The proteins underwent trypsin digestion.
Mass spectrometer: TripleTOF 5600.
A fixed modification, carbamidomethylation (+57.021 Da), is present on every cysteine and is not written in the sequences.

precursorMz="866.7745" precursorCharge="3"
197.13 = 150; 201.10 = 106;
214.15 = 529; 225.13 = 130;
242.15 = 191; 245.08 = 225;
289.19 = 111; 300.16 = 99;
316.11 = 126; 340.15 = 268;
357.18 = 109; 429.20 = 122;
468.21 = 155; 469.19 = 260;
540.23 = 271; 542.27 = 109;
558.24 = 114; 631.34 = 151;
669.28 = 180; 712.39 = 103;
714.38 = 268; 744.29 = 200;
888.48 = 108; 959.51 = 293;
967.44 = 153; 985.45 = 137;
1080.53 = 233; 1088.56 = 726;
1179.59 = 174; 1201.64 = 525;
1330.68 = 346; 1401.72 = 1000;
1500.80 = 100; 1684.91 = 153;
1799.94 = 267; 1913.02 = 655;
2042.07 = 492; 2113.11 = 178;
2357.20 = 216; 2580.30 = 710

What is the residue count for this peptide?
Length: 25 residues.

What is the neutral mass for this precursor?
Applying (m/z − 1.00728) × 3 yields 2597.302 Da.

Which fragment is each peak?
289.19: y3
631.34: y7
888.48: y9
959.51: y10
1088.56: y11
1201.64: y12
1330.68: y13
1401.72: y14
1500.80: y15
1684.91: y17
1799.94: y18
1913.02: y19
2042.07: y20
2113.11: y21
2357.20: y23
242.15: b2
357.18: b3
985.45: b9
340.15: b3-NH3
468.21: b4-H2O
469.19: b4-NH3
540.23: b5-NH3
669.28: b6-NH3
967.44: b9-H2O
1080.53: b10-H2O
1179.59: b11-H2O
214.15: a2
245.08: int(DE)
300.16: int(IDA)
316.11: int(DEA)

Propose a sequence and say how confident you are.
QLDEAEIDAIVAEIEAEKAAAEAAK
Match confidence: confident

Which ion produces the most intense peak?
The ion at m/z 1401.72 is y14, corresponding to the last 14 residues (AEIEAEKAAAEAAK), charge 1+.